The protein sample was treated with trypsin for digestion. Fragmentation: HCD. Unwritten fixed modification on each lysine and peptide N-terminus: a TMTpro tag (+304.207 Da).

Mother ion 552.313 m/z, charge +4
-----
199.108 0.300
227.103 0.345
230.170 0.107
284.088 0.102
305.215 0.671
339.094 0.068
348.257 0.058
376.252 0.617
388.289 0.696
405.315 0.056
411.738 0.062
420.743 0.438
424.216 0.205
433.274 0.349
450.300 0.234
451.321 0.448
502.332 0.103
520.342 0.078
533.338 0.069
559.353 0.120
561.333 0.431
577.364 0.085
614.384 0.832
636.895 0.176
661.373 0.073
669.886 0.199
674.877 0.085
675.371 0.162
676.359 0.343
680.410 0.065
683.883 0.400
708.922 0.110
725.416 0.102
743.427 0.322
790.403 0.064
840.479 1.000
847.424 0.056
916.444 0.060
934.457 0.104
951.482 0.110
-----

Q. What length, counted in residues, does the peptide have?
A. Residue count: 12.

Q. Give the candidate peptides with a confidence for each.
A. AGQDNGSKPEYK - firm, 99%

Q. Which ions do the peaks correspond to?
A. PE-CO internal at 199.108, PE internal at 227.103, whole tag at 305.215, a1 at 348.257, b1 at 376.252, y4-H2O²⁺ at 411.738, y4²⁺ at 420.743, b2 at 433.274, y1 at 451.321, SK-H2O internal at 502.332, SK internal at 520.342, a3 at 533.338, GSK-H2O internal at 559.353, b3 at 561.333, GSK internal at 577.364, y2 at 614.384, y5²⁺ at 636.895, b8-H2O²⁺ at 674.877, b8-NH3²⁺ at 675.371, b4 at 676.359, y6²⁺ at 680.410, b8²⁺ at 683.883, y7²⁺ at 708.922, y3-H2O at 725.416, y3 at 743.427, b5 at 790.403, y4 at 840.479, b6 at 847.424, b7-H2O at 916.444, b7 at 934.457

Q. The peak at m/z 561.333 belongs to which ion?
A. Assignment for m/z 561.333: b3, i.e. the first 3 residues (AGQ), charge 1+.

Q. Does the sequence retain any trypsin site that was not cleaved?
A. None.